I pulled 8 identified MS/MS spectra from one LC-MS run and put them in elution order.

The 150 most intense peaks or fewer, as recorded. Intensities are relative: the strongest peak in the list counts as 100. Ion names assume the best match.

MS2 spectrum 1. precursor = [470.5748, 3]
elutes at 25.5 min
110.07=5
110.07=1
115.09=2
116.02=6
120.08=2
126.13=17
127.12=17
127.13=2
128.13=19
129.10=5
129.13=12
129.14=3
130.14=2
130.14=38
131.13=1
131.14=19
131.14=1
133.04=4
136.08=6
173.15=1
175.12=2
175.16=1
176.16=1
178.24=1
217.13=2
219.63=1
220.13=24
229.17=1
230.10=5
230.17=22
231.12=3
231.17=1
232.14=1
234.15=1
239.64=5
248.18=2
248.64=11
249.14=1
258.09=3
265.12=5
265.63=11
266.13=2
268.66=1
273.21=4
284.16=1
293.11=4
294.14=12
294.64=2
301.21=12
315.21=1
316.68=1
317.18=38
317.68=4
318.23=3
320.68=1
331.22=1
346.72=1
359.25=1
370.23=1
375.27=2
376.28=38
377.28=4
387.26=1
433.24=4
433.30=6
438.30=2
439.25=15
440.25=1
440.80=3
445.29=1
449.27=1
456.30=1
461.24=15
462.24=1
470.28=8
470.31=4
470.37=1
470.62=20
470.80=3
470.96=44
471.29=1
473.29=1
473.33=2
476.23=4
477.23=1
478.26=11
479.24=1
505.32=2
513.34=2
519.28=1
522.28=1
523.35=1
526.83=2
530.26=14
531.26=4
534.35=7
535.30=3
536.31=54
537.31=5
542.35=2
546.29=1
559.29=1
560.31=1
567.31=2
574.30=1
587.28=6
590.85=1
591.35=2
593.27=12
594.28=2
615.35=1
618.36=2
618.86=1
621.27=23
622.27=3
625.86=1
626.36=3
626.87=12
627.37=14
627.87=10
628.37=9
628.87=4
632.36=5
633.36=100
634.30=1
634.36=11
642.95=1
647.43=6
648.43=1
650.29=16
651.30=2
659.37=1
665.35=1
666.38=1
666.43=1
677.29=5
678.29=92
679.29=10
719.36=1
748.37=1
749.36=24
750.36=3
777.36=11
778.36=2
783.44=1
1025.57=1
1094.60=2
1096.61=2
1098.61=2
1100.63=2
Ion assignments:
y1 376.28
y2 536.31
y2++ 268.66
y3 633.36
y3++ 317.18
b1 301.21
b2 461.24
b3 621.27
b4 678.29
b5 777.36
y1-NH3 359.25
y2-NH3 519.28
y3-H2O 615.35
a1 273.21
a2 433.24
a3 593.27
a4 650.29
a5 749.36
internal-PC(cam)-CO 230.10
internal-PC(cam) 258.09
C(cam) immonium 133.04
tag ion 230.17
reporter ion 126.13
reporter ion 127.12
reporter ion 127.13
reporter ion 128.13
reporter ion 129.13
reporter ion 129.14
reporter ion 130.14
reporter ion 130.14
reporter ion 131.13
reporter ion 131.14
reporter ion 131.14
tag ion 13C 231.17
y3++ 13C 317.68
y1 13C 377.28
b2 13C 462.24
y2 13C 537.31
a3 13C 594.28
b3 13C 622.27
y3 13C 634.36
a4 13C 651.30
b4 13C 679.29
a5 13C 750.36
b5 13C 778.36
Candidate: (tmt)-AC(cam)C(cam)GVPC(cam)K(tmt)
Posterior probability: 0.99
Precursor neutral mass: 1408.703 Da; Order taken from the database: none

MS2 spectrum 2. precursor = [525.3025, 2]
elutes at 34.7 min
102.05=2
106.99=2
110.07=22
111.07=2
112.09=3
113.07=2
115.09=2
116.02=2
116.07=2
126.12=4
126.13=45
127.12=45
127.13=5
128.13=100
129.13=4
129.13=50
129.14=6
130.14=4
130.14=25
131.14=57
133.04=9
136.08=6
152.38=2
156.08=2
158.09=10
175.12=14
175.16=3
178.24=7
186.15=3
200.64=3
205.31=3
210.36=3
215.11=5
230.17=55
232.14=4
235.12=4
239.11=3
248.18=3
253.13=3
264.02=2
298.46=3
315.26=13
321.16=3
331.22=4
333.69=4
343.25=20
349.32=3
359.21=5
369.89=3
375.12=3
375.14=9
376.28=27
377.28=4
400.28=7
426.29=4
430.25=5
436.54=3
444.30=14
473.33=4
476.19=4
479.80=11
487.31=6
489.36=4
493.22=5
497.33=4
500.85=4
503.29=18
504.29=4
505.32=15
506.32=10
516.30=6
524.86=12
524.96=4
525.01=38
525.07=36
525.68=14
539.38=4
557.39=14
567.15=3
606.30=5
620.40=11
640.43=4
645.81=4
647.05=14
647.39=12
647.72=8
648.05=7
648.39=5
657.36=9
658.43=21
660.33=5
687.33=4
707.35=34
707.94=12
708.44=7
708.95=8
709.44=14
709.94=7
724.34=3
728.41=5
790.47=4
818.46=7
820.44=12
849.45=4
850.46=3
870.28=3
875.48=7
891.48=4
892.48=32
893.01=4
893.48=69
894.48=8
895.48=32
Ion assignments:
y1 175.12
y2 232.14
y4 493.22
y5 606.30
y6 707.35
b1 343.25
b2 444.30
b3 557.39
b4 658.43
b5 818.46
b6 875.48
y1-NH3 158.09
y2-NH3 215.11
y3-NH3 375.14
y4-NH3 476.19
b2-H2O 426.29
b3-H2O 539.38
b4-H2O 640.43
a1 315.26
a5 790.47
precursor-H2O++ 516.30
R-NH3 immonium 112.09
C(cam) immonium 133.04
tag ion 230.17
reporter ion 126.12
reporter ion 126.13
reporter ion 127.12
reporter ion 127.13
reporter ion 128.13
reporter ion 129.13
reporter ion 129.13
reporter ion 129.14
reporter ion 130.14
reporter ion 130.14
reporter ion 131.14
Candidate: (tmt)-ITLTC(cam)GR
Posterior probability: 0.99
Precursor neutral mass: 1048.590 Da; Order taken from the database: none

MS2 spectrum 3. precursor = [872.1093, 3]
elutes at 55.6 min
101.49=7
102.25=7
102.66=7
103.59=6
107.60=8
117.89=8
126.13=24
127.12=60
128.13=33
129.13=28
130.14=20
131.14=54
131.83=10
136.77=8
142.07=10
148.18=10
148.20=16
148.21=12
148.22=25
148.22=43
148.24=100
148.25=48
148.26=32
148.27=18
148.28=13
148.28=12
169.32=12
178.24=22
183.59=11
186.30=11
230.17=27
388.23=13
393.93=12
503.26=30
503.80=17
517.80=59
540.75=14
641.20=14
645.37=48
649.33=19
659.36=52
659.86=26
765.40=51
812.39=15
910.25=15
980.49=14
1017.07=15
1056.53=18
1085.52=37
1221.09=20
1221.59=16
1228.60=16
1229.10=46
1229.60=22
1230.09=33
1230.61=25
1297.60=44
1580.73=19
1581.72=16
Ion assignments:
y7 649.33
y8 812.39
y11 1085.52
y13 1297.60
y15 1580.73
y18++ 1056.53
b3 503.26
b6++ 517.80
b8++ 659.36
b10++ 765.40
tag ion 230.17
reporter ion 126.13
reporter ion 127.12
reporter ion 128.13
reporter ion 129.13
reporter ion 130.14
reporter ion 131.14
b8++ 13C 659.86
y15 13C 1581.72
Candidate: (tmt)-ASDSSK(tmt)PWPDATTYTAGSASR
Posterior probability: 0.90
Precursor neutral mass: 2613.306 Da; Order taken from the database: A1-D3, S4-K6, P7-W8, P9-D10, A11-T13, T15-R21

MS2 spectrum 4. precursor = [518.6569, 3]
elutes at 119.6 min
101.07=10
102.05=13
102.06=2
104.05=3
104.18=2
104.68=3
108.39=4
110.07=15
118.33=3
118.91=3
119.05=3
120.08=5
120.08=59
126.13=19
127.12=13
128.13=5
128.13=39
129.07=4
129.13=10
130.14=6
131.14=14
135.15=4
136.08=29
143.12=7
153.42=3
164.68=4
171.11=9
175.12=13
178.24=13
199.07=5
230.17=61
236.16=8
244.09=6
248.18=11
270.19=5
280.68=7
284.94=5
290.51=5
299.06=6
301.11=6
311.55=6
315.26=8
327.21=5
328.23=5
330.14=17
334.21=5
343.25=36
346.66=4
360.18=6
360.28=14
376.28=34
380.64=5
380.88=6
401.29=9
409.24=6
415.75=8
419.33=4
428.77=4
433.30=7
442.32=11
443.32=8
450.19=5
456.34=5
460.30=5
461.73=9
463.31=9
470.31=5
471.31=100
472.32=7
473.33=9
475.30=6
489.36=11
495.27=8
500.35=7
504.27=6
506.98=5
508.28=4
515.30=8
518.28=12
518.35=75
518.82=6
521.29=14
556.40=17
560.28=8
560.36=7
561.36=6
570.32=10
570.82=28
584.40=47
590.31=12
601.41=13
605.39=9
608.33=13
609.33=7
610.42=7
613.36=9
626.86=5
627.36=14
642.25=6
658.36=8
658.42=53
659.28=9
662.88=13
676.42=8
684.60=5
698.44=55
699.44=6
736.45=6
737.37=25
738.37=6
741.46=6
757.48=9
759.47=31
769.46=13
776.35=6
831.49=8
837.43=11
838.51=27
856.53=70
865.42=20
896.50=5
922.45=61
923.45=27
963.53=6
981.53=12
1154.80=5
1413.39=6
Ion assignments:
y1 175.12
y3 401.29
y4 500.35
y5 601.41
y6 658.42
y7 759.47
y8 856.53
y8++ 428.77
b1 343.25
b2 471.31
b3 584.40
b4 698.44
y2-H2O 270.19
y7-H2O 741.46
y8-H2O 838.51
a1 315.26
a2 443.32
a3 556.40
Q immonium 101.07
tag ion 230.17
reporter ion 126.13
reporter ion 127.12
reporter ion 128.13
reporter ion 128.13
reporter ion 129.13
reporter ion 130.14
reporter ion 131.14
b2 13C 472.32
Candidate: (tmt)-IQINPTGTVLLR
Posterior probability: 0.99
Precursor neutral mass: 1552.949 Da; Order taken from the database: none

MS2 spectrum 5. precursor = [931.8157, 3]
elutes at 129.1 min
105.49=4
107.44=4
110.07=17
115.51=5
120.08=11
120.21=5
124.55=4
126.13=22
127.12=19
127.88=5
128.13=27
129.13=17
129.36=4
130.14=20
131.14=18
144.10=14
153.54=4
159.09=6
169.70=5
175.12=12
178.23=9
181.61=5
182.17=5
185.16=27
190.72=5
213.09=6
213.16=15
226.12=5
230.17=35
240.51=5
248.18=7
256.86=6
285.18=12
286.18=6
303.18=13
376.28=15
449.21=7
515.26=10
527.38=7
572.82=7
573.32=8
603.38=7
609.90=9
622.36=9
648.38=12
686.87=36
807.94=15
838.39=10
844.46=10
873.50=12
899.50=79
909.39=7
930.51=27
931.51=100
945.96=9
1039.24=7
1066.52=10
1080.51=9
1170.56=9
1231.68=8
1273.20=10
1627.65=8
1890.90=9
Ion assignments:
y1 175.12
y3 303.18
y5 515.26
y8 838.39
y10 1080.51
b8++ 572.82
b9++ 622.36
b10++ 686.87
b12++ 807.94
H immonium 110.07
F immonium 120.08
tag ion 230.17
reporter ion 126.13
reporter ion 127.12
reporter ion 128.13
reporter ion 129.13
reporter ion 130.14
reporter ion 131.14
b8++ 13C 573.32
Candidate: (tmt)-RDVQTPFAVELEVLEGHEPDAGR
Posterior probability: 0.90
Precursor neutral mass: 2792.425 Da; Order taken from the database: R1-A8, L11-E12, L14-E15, G16-E18, P19-D20, A21-G22

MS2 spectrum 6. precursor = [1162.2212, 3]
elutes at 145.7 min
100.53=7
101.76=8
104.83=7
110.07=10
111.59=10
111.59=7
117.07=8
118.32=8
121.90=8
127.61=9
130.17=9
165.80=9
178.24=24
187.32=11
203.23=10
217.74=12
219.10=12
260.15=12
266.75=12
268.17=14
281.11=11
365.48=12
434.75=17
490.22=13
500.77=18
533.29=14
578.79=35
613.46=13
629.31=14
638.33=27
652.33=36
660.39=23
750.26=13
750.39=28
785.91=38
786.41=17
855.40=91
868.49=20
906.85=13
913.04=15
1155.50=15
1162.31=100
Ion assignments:
y5 629.31
y7 855.40
b4 660.39
b6 868.49
b6++ 434.75
b8++ 578.79
b9++ 652.33
b11++ 750.39
b12++ 785.91
internal-PVA 268.17
H immonium 110.07
b12++ 13C 786.41
Candidate: (tmt)-GPIYHAC(cam)QFPVALLEAC(cam)SGVDDPEFGYSR
Posterior probability: 0.90
Precursor neutral mass: 3483.642 Da; Order taken from the database: G1-Y4, H5-A6, C7-Q8, P10-V11, L13-D22, P23-E24, F25-R29

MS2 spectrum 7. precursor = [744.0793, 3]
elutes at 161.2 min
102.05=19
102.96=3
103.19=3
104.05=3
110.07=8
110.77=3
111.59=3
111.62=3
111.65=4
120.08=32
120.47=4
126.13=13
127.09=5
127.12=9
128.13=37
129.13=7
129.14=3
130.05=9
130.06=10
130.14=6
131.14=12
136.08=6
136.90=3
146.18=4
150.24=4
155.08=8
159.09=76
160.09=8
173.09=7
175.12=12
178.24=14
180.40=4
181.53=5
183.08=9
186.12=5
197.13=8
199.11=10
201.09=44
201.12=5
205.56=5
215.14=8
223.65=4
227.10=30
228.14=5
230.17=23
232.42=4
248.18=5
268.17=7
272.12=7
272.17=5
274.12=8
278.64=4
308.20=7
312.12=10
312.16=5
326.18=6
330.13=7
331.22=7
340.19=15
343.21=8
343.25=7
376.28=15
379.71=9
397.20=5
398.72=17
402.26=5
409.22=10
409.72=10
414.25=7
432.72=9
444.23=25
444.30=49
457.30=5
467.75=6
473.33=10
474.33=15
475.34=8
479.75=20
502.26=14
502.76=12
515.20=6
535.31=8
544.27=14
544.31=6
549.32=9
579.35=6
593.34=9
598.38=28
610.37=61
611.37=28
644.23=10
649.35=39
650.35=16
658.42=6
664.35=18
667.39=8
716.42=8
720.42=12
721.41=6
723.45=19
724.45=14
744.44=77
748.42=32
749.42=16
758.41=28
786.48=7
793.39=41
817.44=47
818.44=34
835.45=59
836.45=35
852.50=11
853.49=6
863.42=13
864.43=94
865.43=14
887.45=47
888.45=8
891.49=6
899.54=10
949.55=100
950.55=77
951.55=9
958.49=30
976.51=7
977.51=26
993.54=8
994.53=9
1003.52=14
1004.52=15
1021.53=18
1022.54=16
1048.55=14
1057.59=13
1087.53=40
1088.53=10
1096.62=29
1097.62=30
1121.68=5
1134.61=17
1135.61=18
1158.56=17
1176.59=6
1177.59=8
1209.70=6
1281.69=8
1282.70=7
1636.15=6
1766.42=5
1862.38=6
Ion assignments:
y1 175.12
y3 343.21
y6 610.37
y7 723.45
y8 852.50
y9 949.55
y10 1096.62
y11 1209.70
b3 535.31
b4 649.35
b5 748.42
b6 835.45
b7 1021.53
b8 1134.61
b9 1281.69
y3-NH3 326.18
y6-NH3 593.34
b6-H2O 817.44
b7-H2O 1003.52
a5 720.42
a7 993.54
internal-LPG 268.17
internal-PEL 340.19
E immonium 102.05
F immonium 120.08
W immonium 159.09
tag ion 230.17
reporter ion 126.13
reporter ion 127.12
reporter ion 128.13
reporter ion 129.13
reporter ion 129.14
reporter ion 130.14
reporter ion 131.14
W immonium 13C 160.09
y6 13C 611.37
b4 13C 650.35
y7 13C 724.45
b5 13C 749.42
b6-H2O 13C 818.44
b6 13C 836.45
y9 13C 950.55
y9 13C2 951.55
b7-H2O 13C 1004.52
b7 13C 1022.54
y10 13C 1097.62
b8 13C 1135.61
Candidate: (tmt)-FSANVSWLFPELPGLPAR
Posterior probability: 0.99
Precursor neutral mass: 2229.216 Da; Order taken from the database: F1-A3, P13-L15, P16-A17

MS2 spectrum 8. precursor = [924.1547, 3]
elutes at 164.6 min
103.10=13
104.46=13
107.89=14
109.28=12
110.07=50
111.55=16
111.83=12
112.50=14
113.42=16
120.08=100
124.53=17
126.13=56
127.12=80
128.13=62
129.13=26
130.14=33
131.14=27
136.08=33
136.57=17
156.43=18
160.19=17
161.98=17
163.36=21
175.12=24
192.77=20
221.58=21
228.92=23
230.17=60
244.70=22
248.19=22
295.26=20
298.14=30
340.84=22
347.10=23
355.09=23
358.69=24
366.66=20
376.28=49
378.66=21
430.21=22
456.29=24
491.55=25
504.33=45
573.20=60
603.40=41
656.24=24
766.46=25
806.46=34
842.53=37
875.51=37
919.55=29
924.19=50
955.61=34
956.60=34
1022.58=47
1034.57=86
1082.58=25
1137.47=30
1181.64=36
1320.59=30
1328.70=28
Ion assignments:
y1 376.28
y2 504.33
y3 603.40
y6 875.51
y7 1022.58
b6 806.46
b7 919.55
b8 1034.57
b9 1181.64
b10 1328.70
F immonium 120.08
tag ion 230.17
reporter ion 126.13
reporter ion 127.12
reporter ion 128.13
reporter ion 129.13
reporter ion 130.14
reporter ion 131.14
Candidate: (tmt)-VVFSGSLDFFSDAFFNSAVQK(tmt)
Posterior probability: 0.99
Precursor neutral mass: 2769.442 Da; Order taken from the database: V1-S6, S11-F14, N16-A18

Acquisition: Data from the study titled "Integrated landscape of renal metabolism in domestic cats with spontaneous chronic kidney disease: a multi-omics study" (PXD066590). The sample comes from Felis catus. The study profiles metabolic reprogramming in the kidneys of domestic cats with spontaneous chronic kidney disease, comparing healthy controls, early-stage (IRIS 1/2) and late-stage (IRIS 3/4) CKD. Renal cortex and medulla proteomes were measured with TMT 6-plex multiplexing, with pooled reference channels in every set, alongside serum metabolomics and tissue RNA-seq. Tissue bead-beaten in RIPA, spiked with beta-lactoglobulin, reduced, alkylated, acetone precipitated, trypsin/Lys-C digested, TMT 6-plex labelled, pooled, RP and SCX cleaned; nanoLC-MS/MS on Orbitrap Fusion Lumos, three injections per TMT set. The sample: material: kidney medulla. Protein cleavage by trypsin. The measurements were made on Orbitrap Fusion Lumos.